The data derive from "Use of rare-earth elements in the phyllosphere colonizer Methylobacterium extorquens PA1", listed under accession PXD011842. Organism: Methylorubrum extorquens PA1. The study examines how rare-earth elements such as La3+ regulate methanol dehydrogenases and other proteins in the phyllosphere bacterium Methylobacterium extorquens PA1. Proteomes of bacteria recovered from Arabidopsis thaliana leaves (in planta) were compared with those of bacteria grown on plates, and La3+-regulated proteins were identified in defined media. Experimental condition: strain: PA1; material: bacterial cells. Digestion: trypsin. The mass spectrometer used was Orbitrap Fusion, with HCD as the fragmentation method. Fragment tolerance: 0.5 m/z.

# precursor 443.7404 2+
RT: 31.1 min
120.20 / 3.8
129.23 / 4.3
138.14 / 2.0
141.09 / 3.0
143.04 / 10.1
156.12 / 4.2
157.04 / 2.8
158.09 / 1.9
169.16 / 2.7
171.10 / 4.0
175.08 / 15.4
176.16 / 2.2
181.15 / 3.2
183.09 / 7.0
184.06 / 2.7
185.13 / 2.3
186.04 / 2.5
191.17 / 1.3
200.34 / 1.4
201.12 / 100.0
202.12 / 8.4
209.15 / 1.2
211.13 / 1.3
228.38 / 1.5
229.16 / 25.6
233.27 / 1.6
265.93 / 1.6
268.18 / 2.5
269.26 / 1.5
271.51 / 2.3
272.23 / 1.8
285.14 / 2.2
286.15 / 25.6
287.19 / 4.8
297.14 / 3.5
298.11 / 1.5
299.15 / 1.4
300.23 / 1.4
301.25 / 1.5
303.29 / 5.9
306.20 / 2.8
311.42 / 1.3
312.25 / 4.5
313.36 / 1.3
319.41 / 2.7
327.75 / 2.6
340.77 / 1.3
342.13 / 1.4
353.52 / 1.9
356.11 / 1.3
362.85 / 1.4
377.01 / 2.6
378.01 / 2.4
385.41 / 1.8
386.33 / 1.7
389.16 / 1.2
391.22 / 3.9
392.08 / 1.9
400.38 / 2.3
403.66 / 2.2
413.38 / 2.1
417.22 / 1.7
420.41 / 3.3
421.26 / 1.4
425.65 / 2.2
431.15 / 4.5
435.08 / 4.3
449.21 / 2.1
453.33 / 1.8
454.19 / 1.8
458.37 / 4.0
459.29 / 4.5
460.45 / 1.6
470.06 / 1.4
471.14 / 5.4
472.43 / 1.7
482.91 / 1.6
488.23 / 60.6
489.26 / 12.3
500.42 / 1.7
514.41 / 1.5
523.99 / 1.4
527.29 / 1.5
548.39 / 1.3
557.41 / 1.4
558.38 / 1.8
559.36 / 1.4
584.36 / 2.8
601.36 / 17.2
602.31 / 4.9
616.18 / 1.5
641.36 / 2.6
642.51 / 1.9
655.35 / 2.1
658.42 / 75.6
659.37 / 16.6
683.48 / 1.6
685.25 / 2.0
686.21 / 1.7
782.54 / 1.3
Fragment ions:
175.08,y1 +R
303.29,y2 +Q
431.15,y3 +Q
488.23,y4 +G
601.36,y5 +L
658.42,y6 +G
229.16,b2 +DL
286.15,b3 +G
285.14,y2-H2O
641.36,y6-NH3
268.18,b3-H2O
201.12,a2
489.26,y4 M+1
602.31,y5 M+1
659.37,y6 M+1
Possible identities: {"DLGLGQQR": 0.99}
Calculated mass: 885.4668 Da
Share of listed intensity explained: 64%
Bonds covered: 6 of 7
Residues the ladder does not order: D1-L2